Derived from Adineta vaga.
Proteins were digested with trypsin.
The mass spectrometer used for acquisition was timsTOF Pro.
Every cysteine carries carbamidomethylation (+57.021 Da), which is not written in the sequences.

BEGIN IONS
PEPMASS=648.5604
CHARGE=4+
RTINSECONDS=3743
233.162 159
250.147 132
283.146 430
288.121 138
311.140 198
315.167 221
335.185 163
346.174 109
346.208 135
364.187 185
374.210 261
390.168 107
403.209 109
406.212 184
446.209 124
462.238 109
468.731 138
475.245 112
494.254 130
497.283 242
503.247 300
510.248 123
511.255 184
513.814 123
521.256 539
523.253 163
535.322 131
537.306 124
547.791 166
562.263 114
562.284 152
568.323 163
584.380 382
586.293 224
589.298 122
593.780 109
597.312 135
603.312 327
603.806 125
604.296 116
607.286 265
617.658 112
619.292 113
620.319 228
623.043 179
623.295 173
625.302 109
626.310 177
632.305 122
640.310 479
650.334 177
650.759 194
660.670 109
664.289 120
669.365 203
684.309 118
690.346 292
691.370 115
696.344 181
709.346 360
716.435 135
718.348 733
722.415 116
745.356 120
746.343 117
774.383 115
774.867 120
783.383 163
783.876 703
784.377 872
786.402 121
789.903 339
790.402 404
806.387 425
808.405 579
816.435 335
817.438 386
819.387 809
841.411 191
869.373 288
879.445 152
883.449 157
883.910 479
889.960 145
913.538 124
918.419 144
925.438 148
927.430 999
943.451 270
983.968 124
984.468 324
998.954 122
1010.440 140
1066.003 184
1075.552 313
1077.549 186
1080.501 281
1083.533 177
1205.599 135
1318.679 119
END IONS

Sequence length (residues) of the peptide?
24 residues long.

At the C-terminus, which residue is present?
Lysine, i.e. K.

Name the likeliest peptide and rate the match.
#1 NSIFYLSEAMGVAQHHDAVSGTEK	99%

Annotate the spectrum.
mz,ion
288.12,internal SEA
315.17,b3
462.24,b4
503.25,y5-H2O
511.26,internal SIFY
521.26,y5
537.31,internal IFYL
607.29,b5-H2O
620.32,y6
625.30,b5
640.31,y12^2+
691.37,y7
709.35,y14-H2O^2+
718.35,y14^2+
774.87,y15-H2O^2+
783.88,y15^2+
784.38,y15^2+ iso1
806.39,y8
819.39,y16^2+
883.91,y17^2+
918.42,y18-H2O^2+
925.44,y9-H2O
927.43,y18^2+
943.45,y9
983.97,y19^2+
1080.50,y10
Probably co-isolated: YSLPYIETSAFTAHNVK, charge 3, m/z 647.66; its peaks: b3 364.19, y4 497.28, y5 568.32, y6 669.37, y7 816.44, y10 1075.55